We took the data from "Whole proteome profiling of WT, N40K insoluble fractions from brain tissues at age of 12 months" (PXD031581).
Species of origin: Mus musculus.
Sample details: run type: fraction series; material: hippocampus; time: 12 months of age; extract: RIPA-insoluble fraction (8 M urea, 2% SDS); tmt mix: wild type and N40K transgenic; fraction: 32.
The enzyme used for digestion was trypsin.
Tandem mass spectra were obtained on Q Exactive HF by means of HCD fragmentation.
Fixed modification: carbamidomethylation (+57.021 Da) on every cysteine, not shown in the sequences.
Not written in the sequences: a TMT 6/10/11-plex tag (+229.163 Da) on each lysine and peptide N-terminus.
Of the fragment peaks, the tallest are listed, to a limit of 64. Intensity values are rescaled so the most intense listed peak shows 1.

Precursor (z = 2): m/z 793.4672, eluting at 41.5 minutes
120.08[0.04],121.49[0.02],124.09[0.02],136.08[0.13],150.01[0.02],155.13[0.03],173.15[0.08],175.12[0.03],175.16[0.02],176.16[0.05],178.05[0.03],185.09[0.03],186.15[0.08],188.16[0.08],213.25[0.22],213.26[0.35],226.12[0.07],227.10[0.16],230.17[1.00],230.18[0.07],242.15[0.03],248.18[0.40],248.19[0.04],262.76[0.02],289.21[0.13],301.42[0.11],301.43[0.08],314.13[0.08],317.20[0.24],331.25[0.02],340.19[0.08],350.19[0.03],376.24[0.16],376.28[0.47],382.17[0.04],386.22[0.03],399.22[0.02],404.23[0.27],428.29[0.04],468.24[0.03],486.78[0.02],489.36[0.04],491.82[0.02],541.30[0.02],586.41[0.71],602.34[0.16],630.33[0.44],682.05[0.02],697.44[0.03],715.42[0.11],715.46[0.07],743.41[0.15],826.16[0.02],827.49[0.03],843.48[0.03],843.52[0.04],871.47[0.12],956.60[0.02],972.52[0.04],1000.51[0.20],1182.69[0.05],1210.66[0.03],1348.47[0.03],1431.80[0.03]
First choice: SSPEIQEPIK
Certainty: almost certain, 99%
Modifications: only the fixed ones
Error: +4.4 ppm
Protein: RAB11-binding protein RELCH (Relch, Q148V7)
Location: 243-252
Observed mass: 1584.920 Da
Residues the ladder does not order: P3-E4
Peak assignments:
int SP 185.09
int PE 227.10
intact tag 230.17
int IQ 242.15
a1 289.21
int SPE 314.13
b1 317.20
int PEI 340.19
a2 376.24
y1 376.28
b2-H2O 386.22
b2 404.23
int PEIQ 468.24
y2 489.36
y3 586.41
a4 602.34
b4 630.33
y4-H2O 697.44
a5 715.42
y4 715.46
b5 743.41
a6 843.48
y5 843.52
b6 871.47
y6 956.60
a7 972.52
b7 1000.51
y8 1182.69
b9 1210.66